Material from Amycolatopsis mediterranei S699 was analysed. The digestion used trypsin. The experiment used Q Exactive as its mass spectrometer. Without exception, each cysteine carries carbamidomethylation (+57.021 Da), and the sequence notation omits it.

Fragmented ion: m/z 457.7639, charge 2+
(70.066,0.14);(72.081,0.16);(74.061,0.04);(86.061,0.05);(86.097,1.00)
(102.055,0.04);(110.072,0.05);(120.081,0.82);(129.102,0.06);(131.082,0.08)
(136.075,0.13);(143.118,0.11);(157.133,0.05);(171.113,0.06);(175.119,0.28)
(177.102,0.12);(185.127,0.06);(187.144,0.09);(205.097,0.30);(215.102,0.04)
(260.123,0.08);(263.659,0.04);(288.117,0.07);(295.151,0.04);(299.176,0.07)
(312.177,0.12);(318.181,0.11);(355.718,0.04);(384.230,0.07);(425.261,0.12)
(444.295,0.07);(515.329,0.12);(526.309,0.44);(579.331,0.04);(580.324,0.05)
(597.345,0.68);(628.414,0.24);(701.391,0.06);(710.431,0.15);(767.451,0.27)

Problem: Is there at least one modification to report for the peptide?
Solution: No modification to report.

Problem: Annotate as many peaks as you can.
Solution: 175.119 is y1 +R, 312.177 is y2 +H, 425.261 is y3 +L, 526.309 is y4 +T, 263.659 is y4++, 597.345 is y5 +A, 299.176 is y5++, 710.431 is y6 +L, 355.718 is y6++, 767.451 is y7 +G, 384.230 is y7++, 205.097 is b2 +FG, 318.181 is b3 +L, 295.151 is y2-NH3, 579.331 is y5-H2O, 580.324 is y5-NH3, 177.102 is a2, 143.118 is int(GL-CO), 157.133 is int(LA-CO), 171.113 is int(GL), 185.127 is int(LA), 74.061 is immonium T, 86.097 is immonium L/I, 110.072 is immonium H, 120.081 is immonium F

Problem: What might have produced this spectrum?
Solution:
  FGLATLHR	very strong, 99%